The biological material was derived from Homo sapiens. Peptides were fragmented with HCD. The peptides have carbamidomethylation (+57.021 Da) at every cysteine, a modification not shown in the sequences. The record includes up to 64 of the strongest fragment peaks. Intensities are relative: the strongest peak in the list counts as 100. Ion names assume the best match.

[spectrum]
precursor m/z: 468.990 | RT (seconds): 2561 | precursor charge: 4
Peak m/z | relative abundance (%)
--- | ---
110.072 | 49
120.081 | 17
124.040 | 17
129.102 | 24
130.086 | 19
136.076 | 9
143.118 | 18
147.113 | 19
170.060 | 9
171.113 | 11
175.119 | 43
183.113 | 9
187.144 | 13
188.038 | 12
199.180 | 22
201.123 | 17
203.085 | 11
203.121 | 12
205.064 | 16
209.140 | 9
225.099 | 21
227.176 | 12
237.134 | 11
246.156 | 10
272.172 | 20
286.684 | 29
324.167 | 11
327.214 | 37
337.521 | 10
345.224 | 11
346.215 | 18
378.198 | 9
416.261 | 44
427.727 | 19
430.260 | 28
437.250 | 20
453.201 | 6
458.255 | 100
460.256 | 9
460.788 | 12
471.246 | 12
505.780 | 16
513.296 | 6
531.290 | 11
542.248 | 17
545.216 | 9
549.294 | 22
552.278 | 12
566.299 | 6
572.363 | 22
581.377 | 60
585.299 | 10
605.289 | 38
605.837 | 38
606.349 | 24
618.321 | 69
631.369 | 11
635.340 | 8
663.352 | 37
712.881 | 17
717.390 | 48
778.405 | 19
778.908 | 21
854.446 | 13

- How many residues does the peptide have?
  Its length is 17 residues.

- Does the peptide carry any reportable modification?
  Yep: oxidation on M5.

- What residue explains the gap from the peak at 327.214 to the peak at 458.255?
  Spacing 131.041 -> methionine (M), residue mass 131.040.

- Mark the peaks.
  175.119 -> y1, 246.156 -> y2, 345.224 -> y3, 416.261 -> y4, 531.290 -> y5, 618.321 -> y6, 717.390 -> y7, 854.446 -> y8, 427.727 -> y8++, 471.246 -> y9++, 585.299 -> y11++, 327.214 -> b3, 458.255 -> b4, 605.289 -> b5, 430.260 -> a4, 324.167 -> int SHV, 437.250 -> int LSHV, 110.072 -> Imm-H

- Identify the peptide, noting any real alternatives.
  RLGMM[Oxidation]VDLSHVSDAVAR (0.98)

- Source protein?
  Dipeptidase 2 (DPEP2, Q9H4A9), residues 252 to 268.